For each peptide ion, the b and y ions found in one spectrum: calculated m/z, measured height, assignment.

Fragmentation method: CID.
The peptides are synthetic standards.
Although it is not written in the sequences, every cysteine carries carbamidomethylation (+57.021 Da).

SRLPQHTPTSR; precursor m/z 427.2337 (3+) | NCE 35
175.119: 0.067 (y1); 349.683: 0.133 (y6^2+)
360.201: 0.333 (b6^2+); 410.725: 1.000 (b7^2+)
460.251: 0.867 (y4); 561.299: 0.267 (y5)
582.336: 0.200 (b5)

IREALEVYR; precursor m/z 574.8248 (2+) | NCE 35
175.119: 0.150 (y1); 235.640: 0.030 (b4^2+)
270.192: 0.140 (b2); 338.182: 0.090 (y2)
340.192: 0.030 (y5^2+); 399.235: 0.090 (b3)
437.251: 0.700 (y3); 470.272: 0.050 (b4)
518.283: 0.120 (y8^2+); 566.293: 0.560 (y4)
583.356: 0.120 (b5); 679.377: 0.210 (y5)
712.399: 1.000 (b6); 750.414: 0.420 (y6)
811.467: 0.610 (b7); 879.457: 0.850 (y7)
974.531: 0.520 (b8)

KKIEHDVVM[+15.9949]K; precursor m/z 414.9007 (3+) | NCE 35
129.102: 0.156 (b2^2+); 147.113: 0.031 (y1)
318.695: 0.156 (b5^2+); 372.689: 0.219 (y6^2+)
376.208: 0.125 (b6^2+); 393.217: 0.781 (y3)
425.743: 0.094 (b7^2+); 492.285: 0.125 (y4)
493.752: 0.312 (y8^2+); 548.795: 0.219 (b9^2+)
557.800: 1.000 (y9^2+); 607.312: 0.281 (y5)

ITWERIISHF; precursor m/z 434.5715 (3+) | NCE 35
152.076: 0.010 (y2^2+); 166.086: 0.050 (y1)
215.139: 0.160 (b2); 343.685: 0.010 (b5^2+)
386.727: 0.030 (y6^2+); 390.177: 0.030 (y3)
400.227: 0.030 (b6^2+); 451.248: 0.060 (y7^2+)
503.261: 0.030 (y4); 544.288: 1.000 (y8^2+)
568.814: 0.170 (b9^2+); 594.812: 0.390 (y9^2+)

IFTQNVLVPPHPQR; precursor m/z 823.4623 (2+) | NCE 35
400.230: 0.050 (y3); 537.289: 0.010 (y4)
634.342: 0.020 (y5); 693.386: 0.030 (y12^2+)
703.377: 0.040 (b6); 731.395: 1.000 (y6)
766.920: 0.010 (y13^2+); 830.463: 0.040 (y7)
915.530: 0.150 (b8); 943.547: 0.100 (y8)
1042.616: 0.030 (y9); 1156.659: 0.020 (y10)
1246.694: 0.030 (b11)

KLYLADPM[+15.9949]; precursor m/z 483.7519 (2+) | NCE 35
166.053: 0.070 (y1); 242.186: 0.040 (b2)
263.106: 0.950 (y2); 378.133: 0.830 (y3)
401.229: 0.010 (b7^2+); 405.250: 0.120 (b3)
449.170: 0.170 (y4); 518.334: 0.240 (b4)
562.254: 0.130 (y5); 589.371: 0.920 (b5)
704.398: 1.000 (b6); 725.317: 0.090 (y6)
801.451: 0.040 (b7); 838.401: 0.010 (y7)

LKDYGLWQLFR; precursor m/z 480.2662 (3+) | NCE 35
175.119: 0.050 (y1); 218.139: 0.030 (y3^2+)
242.186: 0.070 (b2); 282.169: 0.140 (y4^2+)
322.187: 0.460 (y2); 345.695: 0.100 (b6^2+)
357.213: 0.030 (b3); 375.208: 1.000 (y5^2+)
431.750: 0.050 (y6^2+); 435.271: 0.950 (y3)
438.734: 0.560 (b7^2+); 460.261: 0.060 (y7^2+)
502.764: 0.560 (b8^2+); 520.277: 0.060 (b4)
541.793: 0.040 (y8^2+); 559.306: 0.260 (b9^2+)
563.330: 0.930 (y4); 577.298: 0.090 (b5)
599.306: 0.090 (y9^2+); 632.840: 0.050 (b10^2+)
663.354: 0.060 (y10^2+); 690.382: 0.700 (b6)
749.409: 0.210 (y5); 876.461: 0.160 (b7)
1004.520: 0.040 (b8)

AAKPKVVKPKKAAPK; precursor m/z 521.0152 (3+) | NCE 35
434.292: 0.065 (y8^2+); 460.308: 0.097 (b9^2+)
496.324: 0.048 (b5); 514.335: 0.032 (y5)
524.355: 0.032 (b10^2+); 588.403: 0.065 (b11^2+)
595.393: 0.065 (b6); 597.408: 0.194 (y11^2+)
642.430: 0.065 (y6); 645.935: 0.065 (y12^2+)
694.461: 0.016 (b7); 707.966: 1.000 (b14^2+)
709.982: 0.355 (y13^2+); 867.577: 0.032 (y8)
1047.704: 0.032 (b10)

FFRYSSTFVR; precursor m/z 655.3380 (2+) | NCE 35
274.187: 0.059 (y2); 295.144: 0.088 (b2)
394.690: 0.088 (b6^2+); 421.256: 0.059 (y3)
445.214: 0.059 (b7^2+); 451.245: 0.353 (b3)
508.270: 0.177 (y8^2+); 518.748: 0.059 (b8^2+)
522.303: 0.147 (y4); 568.282: 0.088 (b9^2+)
581.804: 0.059 (y9^2+); 609.336: 0.735 (y5)
614.309: 0.235 (b4); 696.367: 0.500 (y6)
701.341: 0.206 (b5); 788.373: 0.088 (b6)
859.431: 1.000 (y7); 889.420: 0.265 (b7)
1036.489: 0.471 (b8); 1135.557: 0.559 (b9)
1162.600: 0.029 (y9)

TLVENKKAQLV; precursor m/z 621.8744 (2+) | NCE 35
215.139: 0.060 (b2); 314.207: 0.020 (b3)
400.753: 0.010 (y7^2+); 443.250: 0.020 (b4)
465.274: 0.010 (y8^2+); 506.793: 0.280 (b9^2+)
514.809: 0.190 (y9^2+); 557.293: 0.020 (b5)
558.361: 0.040 (y5); 563.335: 1.000 (b10^2+)
571.351: 0.020 (y10^2+); 686.456: 0.020 (y6)
800.499: 0.040 (y7); 813.483: 0.020 (b7)
884.520: 0.020 (b8); 929.541: 0.060 (y8)
1012.579: 0.040 (b9); 1028.610: 0.040 (y9)
1125.663: 0.010 (b10)

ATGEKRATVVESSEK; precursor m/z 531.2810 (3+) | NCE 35
173.092: 0.030 (b2); 322.180: 0.010 (b6^2+)
339.669: 0.020 (y6^2+); 357.698: 0.010 (b7^2+)
359.156: 0.020 (b4); 363.187: 0.020 (y3)
408.222: 0.020 (b8^2+); 439.727: 0.010 (y8^2+)
450.219: 0.120 (y4); 457.756: 0.040 (b9^2+)
487.251: 0.010 (b5); 507.291: 0.030 (b10^2+)
553.296: 0.060 (y10^2+); 571.812: 0.080 (b11^2+)
579.262: 0.080 (y5); 615.328: 0.030 (b12^2+)
617.344: 0.180 (y11^2+); 643.352: 0.020 (b6)
658.844: 0.030 (b13^2+); 678.330: 0.130 (y6)
681.865: 0.080 (y12^2+); 710.376: 1.000 (y13^2+)
714.389: 0.140 (b7); 723.365: 0.170 (b14^2+)
760.899: 0.100 (y14^2+); 777.399: 0.040 (y7)
878.447: 0.010 (y8); 914.505: 0.020 (b9)
949.484: 0.010 (y9)